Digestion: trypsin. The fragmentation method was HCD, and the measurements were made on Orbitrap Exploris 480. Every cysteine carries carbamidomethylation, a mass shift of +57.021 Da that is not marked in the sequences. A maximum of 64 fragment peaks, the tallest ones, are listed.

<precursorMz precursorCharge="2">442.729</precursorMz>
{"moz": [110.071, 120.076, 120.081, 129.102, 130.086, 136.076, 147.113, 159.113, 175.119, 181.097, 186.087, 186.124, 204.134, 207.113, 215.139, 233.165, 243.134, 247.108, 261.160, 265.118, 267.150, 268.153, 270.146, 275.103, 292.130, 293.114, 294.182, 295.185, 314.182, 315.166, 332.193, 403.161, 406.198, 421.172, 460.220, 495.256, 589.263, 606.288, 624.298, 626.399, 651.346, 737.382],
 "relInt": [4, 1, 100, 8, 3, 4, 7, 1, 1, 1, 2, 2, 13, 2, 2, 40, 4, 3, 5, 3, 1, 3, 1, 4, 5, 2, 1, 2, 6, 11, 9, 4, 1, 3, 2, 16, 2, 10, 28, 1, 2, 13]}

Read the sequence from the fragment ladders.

Precursor at m/z 442.729 and 2+, hence neutral mass 883.443 Da.

y series, reading in from the C-terminus, initial value water plus a proton (19.018):
y1 147.113: +128.095 = K
y2 204.134: +57.021 = G
y3 332.193: +128.059 = Q
y4 495.256: +163.063 = Y
y5 624.298: +129.042 = E
y6 737.382: +113.084 = L/I
Delta (MH+ - last y): 147.07 = F

FLEYQGK is the matched peptide, and its calculated mass is 883.444 Da. The masses do not tell L from I, so that choice is not read from the ladders.

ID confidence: 99%
Peaks accounted for:
- immonium F, 120.081
- y1-H2O, 129.102
- y1-NH3, 130.086
- immonium Y, 136.076
- y1, 147.113
- internal-QG, 186.087
- y2-H2O, 186.124
- y2, 204.134
- internal-LE-CO, 215.139
- a2, 233.165
- internal-LE, 243.134
- b2, 261.160
- internal-EY-CO, 265.118
- internal-EY-H2O, 275.103
- internal-YQ, 292.130
- internal-EY, 293.114
- y3-H2O, 314.182
- y3-NH3, 315.166
- y3, 332.193
- internal-EYQ-H2O, 403.161
- internal-LEY, 406.198
- internal-EYQ, 421.172
- y4, 495.256
- y5-H2O, 606.288
- y5, 624.298
- y6, 737.382